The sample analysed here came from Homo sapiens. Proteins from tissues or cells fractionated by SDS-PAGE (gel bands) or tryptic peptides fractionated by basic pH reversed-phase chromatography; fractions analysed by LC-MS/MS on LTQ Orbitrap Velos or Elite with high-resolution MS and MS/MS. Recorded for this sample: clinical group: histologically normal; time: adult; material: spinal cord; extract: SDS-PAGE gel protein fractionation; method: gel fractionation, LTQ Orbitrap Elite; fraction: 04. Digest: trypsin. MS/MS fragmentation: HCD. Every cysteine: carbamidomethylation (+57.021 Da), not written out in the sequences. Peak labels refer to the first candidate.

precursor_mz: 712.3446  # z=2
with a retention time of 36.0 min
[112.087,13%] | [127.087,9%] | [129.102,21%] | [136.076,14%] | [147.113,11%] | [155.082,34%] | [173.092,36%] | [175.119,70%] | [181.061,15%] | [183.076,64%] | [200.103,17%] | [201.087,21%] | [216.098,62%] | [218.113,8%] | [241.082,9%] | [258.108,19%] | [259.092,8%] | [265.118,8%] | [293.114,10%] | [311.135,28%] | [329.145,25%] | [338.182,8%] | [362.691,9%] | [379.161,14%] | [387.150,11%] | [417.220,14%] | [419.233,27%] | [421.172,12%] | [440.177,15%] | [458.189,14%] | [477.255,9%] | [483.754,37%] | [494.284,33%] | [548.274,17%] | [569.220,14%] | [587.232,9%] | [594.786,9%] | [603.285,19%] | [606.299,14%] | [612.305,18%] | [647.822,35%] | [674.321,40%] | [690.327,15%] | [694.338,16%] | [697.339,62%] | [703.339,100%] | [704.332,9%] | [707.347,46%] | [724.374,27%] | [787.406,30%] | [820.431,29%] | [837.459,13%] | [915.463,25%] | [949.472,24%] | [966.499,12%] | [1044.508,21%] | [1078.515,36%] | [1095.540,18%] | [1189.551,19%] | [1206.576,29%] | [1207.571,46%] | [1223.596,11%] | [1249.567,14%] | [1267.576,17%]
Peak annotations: 175.119 [y1 +R], 494.284 [y3 +YR], 724.374 [y5 +TE], 362.691 [y5^2+], 837.459 [y6 +I], 419.233 [y6^2+], 966.499 [y7 +E], 483.754 [y7^2+], 1095.540 [y8 +E], 548.274 [y8^2+], 1223.596 [y9 +Q], 612.305 [y9^2+], 647.822 [y10^2+ +A], 201.087 [b2 +[Acetyl]-SA], 329.145 [b3 +Q], 458.189 [b4 +E], 587.232 [b5 +E], 1249.567 [b10], 477.255 [y3-17], 606.299 [y4-17], 707.347 [y5-17], 820.431 [y6-17], 949.472 [y7-17], 1078.515 [y8-17], 1206.576 [y9-17], 183.076 [b2-18], 311.135 [b3-18], 440.177 [b4-18], 569.220 [b5-18], 173.092 [a2], 703.339 [parent-18^2+], 200.103 [int(AQ)], 241.082 [int(EE-18)], 258.108 [int(QE)], 259.092 [int(EE)], 265.118 [int(EY-28)], 293.114 [int(EY)], 387.150 [int(QEE)], 112.087 [R-17 immonium], 136.076 [Y immonium]
Leading candidate: [Acetyl]-SAQEEITEYRR (confident)
Molecular formula: C59H94N18O23; Theoretical neutral mass: 1422.6739 Da; Share of listed intensity explained: 64%; Bonds covered: 8 of 10; Protein: Neurofilament heavy polypeptide (NEFH, P12036); Location: 313-323; Observed mass: 1422.675 Da; Residues whose order the peaks leave open: T7-E8, Y9-R10